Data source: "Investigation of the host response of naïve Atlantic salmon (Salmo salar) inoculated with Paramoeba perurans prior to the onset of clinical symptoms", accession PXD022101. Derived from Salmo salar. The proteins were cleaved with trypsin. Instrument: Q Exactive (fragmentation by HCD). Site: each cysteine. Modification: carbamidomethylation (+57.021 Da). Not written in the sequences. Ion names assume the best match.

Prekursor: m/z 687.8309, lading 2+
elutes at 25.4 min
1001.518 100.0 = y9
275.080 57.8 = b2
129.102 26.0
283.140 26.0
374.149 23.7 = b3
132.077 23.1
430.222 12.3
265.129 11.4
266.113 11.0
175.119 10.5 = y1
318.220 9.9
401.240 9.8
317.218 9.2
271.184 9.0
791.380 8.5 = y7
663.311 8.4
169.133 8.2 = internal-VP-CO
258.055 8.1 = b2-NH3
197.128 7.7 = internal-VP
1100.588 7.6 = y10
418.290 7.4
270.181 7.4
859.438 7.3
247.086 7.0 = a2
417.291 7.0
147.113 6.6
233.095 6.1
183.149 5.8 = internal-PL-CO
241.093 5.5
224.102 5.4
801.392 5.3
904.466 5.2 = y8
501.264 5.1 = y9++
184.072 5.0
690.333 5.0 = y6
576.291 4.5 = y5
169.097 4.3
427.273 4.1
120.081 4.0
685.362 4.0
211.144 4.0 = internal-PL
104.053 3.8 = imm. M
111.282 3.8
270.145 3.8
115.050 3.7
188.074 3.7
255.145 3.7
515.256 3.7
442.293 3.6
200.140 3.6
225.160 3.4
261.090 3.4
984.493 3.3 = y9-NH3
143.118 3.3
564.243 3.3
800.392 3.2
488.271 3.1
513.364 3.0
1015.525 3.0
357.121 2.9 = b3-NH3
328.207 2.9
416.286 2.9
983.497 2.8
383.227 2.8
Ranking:
1) NCVPLTNAMAQR (confidence 0.99)
Mods: only the fixed ones
Formula: C55H95N19O18S2
Monoisotopic mass: 1373.6544 Da
Precursor mass error: -5.2 ppm
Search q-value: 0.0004
Protein: Alpha-2-HS-glycoprotein 2 (ahsg2, A0A1S3R078)
Location: 214-225
Protein's organism: Salmo salar
Cleavage: one end was not made by the enzyme
Residues the ladder does not order: N1-C2, A8-Q11